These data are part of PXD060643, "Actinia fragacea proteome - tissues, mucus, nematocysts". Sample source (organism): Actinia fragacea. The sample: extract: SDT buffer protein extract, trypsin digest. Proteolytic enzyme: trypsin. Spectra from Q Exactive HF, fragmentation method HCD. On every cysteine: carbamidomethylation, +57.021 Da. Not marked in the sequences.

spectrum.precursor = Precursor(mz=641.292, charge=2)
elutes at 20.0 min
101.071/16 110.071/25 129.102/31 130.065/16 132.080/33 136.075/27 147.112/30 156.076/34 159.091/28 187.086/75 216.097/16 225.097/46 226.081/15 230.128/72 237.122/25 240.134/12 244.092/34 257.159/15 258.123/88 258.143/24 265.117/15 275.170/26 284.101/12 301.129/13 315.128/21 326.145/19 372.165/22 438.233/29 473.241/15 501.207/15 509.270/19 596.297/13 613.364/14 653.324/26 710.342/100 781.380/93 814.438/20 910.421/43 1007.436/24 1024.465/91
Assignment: AWNEAGGSAYQK
ID confidence: high, 99%
Elemental formula: C56H80N16O19 | Monoisotopic mass: 1280.5786 Da | Share of listed intensity explained: 70% | Bonds covered: 10 of 11 | Source protein: Uncharacterized protein LOC116300735 (LOC116300735, A0A6P8IFK0) | Protein positions: 189-200 | Measured neutral mass: 1280.569 Da
Peaks accounted for:
101.071/16[Q immonium] 110.071/25[none] 129.102/31[y1-H2O] 130.065/16[none] 132.080/33[none] 136.075/27[Y immonium] 147.112/30[y1] 156.076/34[none] 159.091/28[W immonium] 187.086/75[none] 216.097/16[GSA internal] 225.097/46[none] 226.081/15[NE-H2O internal] 230.128/72[a2] 237.122/25[none] 240.134/12[none] 244.092/34[NE internal] 257.159/15[y2-H2O] 258.123/88[b2] 258.143/24[y2-NH3] 265.117/15[none] 275.170/26[y2] 284.101/12[none] 301.129/13[WN internal] 315.128/21[NEA internal] 326.145/19[none] 372.165/22[b3] 438.233/29[y3] 473.241/15[none] 501.207/15[b4] 509.270/19[y4] 596.297/13[y5] 613.364/14[none] 653.324/26[y6] 710.342/100[y7] 781.380/93[y8] 814.438/20[none] 910.421/43[y9] 1007.436/24[none] 1024.465/91[y10]